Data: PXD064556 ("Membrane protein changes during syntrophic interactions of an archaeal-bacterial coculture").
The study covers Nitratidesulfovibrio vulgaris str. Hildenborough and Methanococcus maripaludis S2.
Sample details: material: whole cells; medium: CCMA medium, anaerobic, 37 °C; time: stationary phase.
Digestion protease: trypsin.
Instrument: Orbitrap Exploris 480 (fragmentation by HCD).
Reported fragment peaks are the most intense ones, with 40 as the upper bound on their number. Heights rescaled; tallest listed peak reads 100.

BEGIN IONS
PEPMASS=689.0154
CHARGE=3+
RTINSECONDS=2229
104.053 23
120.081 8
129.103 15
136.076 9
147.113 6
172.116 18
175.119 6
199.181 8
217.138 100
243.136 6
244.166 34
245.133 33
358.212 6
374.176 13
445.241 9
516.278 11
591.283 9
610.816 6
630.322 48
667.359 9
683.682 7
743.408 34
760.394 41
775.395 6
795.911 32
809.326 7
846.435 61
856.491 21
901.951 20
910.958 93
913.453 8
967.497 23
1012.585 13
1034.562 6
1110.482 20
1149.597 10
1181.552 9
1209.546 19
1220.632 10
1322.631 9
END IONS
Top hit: MLETAGEIADGVLINASNPK with a sodium ion in place of a proton (+21.982 Da) (unlocalised)
P(correct): 90%
Could also be: none
From protein: 5,10-methylenetetrahydromethanopterin reductase (mer, Q6M159)
Residues: 155-174
Organism: Methanococcus maripaludis
Assigned peaks:
104.053  imm M
129.103  y1-H2O
147.113  y1
217.138  a2
243.136  internal LE
244.166  y2
245.133  b2
358.212  y3
374.176  b3
445.241  y4
516.278  y5
610.816  y12++
630.322  y6
667.359  y13++
743.408  y7
760.394  y15++
795.911  y16++
846.435  y17++
856.491  y8
901.951  y18-H2O++
910.958  y18++
967.497  y19++
1012.585  y10
1110.482  b11
1149.597  y11
1181.552  a12
1209.546  b12
1220.632  y12
1322.631  b13